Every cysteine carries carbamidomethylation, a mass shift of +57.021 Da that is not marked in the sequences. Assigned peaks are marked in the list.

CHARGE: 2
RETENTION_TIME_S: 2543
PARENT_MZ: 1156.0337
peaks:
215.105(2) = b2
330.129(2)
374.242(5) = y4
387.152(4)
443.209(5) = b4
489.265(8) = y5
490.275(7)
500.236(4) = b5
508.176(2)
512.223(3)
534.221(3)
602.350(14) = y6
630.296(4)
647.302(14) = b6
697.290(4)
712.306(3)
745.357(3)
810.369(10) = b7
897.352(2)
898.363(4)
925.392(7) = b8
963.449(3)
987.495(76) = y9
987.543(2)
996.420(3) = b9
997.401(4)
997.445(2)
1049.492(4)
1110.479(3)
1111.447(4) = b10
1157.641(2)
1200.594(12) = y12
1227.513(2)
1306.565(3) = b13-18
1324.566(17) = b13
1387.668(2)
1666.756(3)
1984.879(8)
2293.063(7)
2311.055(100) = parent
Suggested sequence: DVLDGFYDADGGVPCQIDGGLK
Probability correct: 98%
Not ruled out: none found
PTMs: only the fixed ones
Share of listed intensity explained: 78%
Backbone bonds with an ion: 12 of 21
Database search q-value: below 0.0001
Protein: Acetyl-CoA acetyltransferase (CCNA_01499, A0A0H3C9J3)
Protein positions: 319-340
Organism: Caulobacter vibrioides
Observed mass: 2310.053 Da
Residues the ladder does not order: D1-V2, L3-D4, G11-V13, P14-Q16, G19-K22

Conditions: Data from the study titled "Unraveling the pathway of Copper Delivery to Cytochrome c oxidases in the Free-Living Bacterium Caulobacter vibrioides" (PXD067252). Source organism: Caulobacter vibrioides NA1000. Sample details: strain: NA1000; material: whole cells. For digestion, trypsin was used. Spectra from timsTOF Pro.